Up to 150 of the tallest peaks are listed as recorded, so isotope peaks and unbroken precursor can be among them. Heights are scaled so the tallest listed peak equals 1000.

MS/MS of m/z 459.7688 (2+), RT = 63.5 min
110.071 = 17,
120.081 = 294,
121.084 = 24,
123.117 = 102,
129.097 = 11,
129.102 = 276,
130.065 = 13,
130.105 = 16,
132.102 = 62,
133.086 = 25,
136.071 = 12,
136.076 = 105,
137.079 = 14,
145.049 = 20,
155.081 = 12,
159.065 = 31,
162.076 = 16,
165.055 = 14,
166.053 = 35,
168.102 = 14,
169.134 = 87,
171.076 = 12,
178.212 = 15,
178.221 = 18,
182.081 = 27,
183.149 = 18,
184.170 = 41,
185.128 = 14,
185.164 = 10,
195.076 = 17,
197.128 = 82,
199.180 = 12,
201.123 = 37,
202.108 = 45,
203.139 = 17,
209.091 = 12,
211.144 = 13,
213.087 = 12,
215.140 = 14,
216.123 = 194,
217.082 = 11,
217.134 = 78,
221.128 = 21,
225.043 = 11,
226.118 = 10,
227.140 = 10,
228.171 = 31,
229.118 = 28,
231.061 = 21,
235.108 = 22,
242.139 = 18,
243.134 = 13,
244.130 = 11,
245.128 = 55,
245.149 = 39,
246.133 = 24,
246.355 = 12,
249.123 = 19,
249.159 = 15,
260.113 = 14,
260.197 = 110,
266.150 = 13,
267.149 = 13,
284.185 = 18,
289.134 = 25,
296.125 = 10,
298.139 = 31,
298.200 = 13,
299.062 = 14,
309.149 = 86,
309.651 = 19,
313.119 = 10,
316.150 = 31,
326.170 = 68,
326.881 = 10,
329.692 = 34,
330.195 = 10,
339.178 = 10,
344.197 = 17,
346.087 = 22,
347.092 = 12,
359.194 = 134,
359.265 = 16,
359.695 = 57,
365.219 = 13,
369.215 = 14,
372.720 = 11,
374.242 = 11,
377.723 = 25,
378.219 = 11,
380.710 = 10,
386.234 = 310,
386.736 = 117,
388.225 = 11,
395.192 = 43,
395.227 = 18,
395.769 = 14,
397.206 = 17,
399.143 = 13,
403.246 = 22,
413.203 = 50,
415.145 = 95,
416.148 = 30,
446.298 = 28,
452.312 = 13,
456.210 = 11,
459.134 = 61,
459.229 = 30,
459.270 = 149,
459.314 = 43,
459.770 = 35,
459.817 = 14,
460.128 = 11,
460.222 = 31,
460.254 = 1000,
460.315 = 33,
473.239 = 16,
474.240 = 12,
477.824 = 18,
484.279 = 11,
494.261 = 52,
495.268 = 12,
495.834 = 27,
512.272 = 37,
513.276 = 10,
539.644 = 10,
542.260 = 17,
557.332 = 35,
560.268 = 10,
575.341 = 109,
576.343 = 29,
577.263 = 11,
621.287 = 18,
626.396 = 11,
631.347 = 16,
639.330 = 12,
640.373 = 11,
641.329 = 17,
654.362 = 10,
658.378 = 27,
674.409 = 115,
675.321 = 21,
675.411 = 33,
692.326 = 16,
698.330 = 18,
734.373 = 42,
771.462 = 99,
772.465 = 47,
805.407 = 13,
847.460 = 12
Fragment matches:
- y1+, 132.102
- y2+, 260.197
- y3+, 359.265
- y4+, 446.298
- y5+, 575.341
- y6+, 674.409
- y7+, 771.462
- y7++, 386.234
- b2+, 245.128
- b3+, 344.197
- b4+, 473.239
- b5+, 560.268
- y4-NH3++, 215.140
- y5-H2O+, 557.332
- y7-NH3++, 377.723
- b5-H2O+, 542.260
- b6-H2O+, 641.329
- a2+, 217.134
- prec++, 459.770
- internal-VES-H2O, 298.139
- internal-VES, 316.150
- internal-PVE, 326.170
- internal-PVES, 413.203
- internal-PVESV, 512.272
- F immonium, 120.081
- F immonium M+1, 121.084
- y7++ M+1, 386.736
- internal-PVESV M+1, 513.276
- y5+ M+1, 576.343
- y6+ M+1, 675.411
- y7+ M+1, 772.465
Putative IDs:
- FPVESVKL - very strong
Chemical formula: C44H71N9O12
Precursor mass error: +0.9 ppm
Protein match: Pinin (PNN, Q9H307)
Protein positions: 530-537
Order not shown by the fragments: none

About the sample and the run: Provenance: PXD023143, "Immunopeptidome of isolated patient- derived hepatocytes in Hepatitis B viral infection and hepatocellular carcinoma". Organism(s): Homo sapiens. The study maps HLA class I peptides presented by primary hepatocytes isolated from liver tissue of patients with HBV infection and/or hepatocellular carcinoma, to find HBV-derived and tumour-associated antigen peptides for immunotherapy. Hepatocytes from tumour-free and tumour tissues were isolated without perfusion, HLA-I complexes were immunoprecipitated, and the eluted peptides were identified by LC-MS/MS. Recorded for this sample: extract: HLA-I bound peptides (immunoprecipitation). Prep note: protease digestion skipped. Acquisition details: instrument Orbitrap Fusion Lumos, fragmentation HCD.